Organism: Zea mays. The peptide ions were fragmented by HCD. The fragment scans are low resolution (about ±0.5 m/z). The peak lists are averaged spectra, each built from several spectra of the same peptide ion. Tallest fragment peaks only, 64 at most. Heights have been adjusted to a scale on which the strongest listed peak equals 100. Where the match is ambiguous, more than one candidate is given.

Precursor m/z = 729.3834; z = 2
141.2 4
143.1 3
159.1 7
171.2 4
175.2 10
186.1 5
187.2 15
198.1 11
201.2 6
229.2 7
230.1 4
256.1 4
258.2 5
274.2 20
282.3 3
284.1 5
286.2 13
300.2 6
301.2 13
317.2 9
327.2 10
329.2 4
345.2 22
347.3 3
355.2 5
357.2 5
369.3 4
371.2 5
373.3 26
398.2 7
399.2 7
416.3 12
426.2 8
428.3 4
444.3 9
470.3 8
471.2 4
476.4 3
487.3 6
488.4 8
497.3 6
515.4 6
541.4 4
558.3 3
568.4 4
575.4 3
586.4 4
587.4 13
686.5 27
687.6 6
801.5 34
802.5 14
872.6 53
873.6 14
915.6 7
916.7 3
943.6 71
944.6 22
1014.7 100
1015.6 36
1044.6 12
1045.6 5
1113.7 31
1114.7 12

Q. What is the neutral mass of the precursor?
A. Computed: 1456.752 Da. Method: (m/z − 1.00728) × 2.

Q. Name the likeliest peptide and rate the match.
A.
1) ASGEVAAADVVDVVR [99%]

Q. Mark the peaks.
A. 141.2 b2-18, 159.1 b2, 175.2 y1, 198.1 b3-18, 274.2 y2, 317.2 a4, 327.2 b4-18, 345.2 b4, 355.2 y3-18, 373.3 y3, 416.3 a5, 426.2 b5-18, 444.3 b5, 470.3 y4-18, 487.3 a6, 488.4 y4, 497.3 b6-18, 515.4 b6, 568.4 b7-18, 586.4 b7, 587.4 y5, 686.5 y6, 687.6 y6 isotope, 801.5 y7, 802.5 y7 isotope, 872.6 y8, 873.6 y8 isotope, 943.6 y9, 944.6 y9 isotope, 1014.7 y10, 1015.6 y10 isotope, 1113.7 y11, 1114.7 y11 isotope

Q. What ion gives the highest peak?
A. The peak at m/z 1014.7 belongs to y10, i.e. the last 10 residues (AAADVVDVVR), charge 1+.